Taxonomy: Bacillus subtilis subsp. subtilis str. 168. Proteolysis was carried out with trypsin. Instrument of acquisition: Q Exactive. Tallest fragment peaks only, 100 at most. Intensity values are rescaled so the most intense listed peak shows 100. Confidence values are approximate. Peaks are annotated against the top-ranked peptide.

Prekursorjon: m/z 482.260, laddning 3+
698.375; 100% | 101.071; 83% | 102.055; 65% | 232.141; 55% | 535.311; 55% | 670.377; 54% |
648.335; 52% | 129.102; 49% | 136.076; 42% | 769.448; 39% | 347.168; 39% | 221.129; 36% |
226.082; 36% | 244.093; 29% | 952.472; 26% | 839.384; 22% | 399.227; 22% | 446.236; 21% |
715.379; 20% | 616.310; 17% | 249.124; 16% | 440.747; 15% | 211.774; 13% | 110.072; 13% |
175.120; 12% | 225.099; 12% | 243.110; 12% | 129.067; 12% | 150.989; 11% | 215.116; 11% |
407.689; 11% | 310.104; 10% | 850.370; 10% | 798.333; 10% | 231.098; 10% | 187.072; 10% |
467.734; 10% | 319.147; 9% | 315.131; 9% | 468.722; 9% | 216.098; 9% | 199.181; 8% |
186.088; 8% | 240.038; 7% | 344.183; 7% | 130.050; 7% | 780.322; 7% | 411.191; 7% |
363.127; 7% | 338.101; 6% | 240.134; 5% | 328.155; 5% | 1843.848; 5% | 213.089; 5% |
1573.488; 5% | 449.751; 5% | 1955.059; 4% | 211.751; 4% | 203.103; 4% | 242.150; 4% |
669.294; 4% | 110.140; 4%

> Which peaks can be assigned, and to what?
175.120 -> y1+ +R; 232.141 -> y2+ +G; 347.168 -> y3+ +N(+0.98); 446.236 -> y4+ +V; 648.335 -> y6+ +TT; 535.311 -> b4+; 698.375 -> b5+ +Y; 399.227 -> b6++ +V; 449.751 -> b7++ +T; 215.116 -> y2-NH3+; 440.747 -> b7-H2O++; 670.377 -> a5+; 101.071 -> imm. Q; 110.072 -> imm. H; 136.076 -> imm. Y

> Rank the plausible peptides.
1) HRLQYVTTVN(+0.98)GR: 99%

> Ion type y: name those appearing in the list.
y1, y2, y3, y4 and y6.

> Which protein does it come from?
UDP-N-acetylmuramoylalanine--D-glutamate ligase (murD, Q03522), residues 314 to 325.